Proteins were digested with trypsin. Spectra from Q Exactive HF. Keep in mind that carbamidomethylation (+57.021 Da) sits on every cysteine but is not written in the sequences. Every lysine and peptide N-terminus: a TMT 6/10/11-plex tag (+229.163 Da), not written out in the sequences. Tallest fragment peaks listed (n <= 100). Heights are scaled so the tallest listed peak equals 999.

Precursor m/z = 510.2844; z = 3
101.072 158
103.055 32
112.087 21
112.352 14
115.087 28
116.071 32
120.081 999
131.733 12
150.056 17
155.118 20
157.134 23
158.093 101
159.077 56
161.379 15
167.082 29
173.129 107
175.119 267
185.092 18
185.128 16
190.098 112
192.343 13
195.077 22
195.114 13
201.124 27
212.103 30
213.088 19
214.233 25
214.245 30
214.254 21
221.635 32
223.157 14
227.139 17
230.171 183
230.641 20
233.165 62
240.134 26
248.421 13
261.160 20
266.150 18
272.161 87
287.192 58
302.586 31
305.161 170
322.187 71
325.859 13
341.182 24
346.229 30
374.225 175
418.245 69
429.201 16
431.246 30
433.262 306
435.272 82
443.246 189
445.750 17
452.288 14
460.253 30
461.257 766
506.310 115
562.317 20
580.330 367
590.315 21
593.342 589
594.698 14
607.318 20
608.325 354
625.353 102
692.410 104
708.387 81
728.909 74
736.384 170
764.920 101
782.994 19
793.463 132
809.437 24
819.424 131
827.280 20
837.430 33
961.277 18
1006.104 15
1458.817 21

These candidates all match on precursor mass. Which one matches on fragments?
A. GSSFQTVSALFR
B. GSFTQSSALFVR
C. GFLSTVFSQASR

Candidate A. Number of matched b and y ions: 13 for A, 5 for B and 2 for C.

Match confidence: very high
Fragment assignments: y1 at 175.119, y2 at 322.187, y3 at 435.272, y4 at 506.310, y5 at 593.342, y6 at 692.410, y7 at 793.463, b1 at 287.192, b2 at 374.225, b3 at 461.257, b4 at 608.325, b5 at 736.384, b6 at 837.430, y1-NH3 at 158.093, y2-NH3 at 305.161, y3-NH3 at 418.245, b3-H2O at 443.246, b4-H2O at 590.315, b6-H2O at 819.424, a2 at 346.229, a3 at 433.262, a4 at 580.330, a5 at 708.387, a6 at 809.437, p++ at 764.920, int(AL-CO) at 157.134, int(SA) at 159.077, int(TV-CO) at 173.129, int(AL) at 185.128, int(TV) at 201.124, int(LF-CO) at 233.165, int(LF) at 261.160, int(SAL) at 272.161, immonium Q at 101.072, immonium R-NH3 at 112.087, immonium F at 120.081, tag ion at 230.171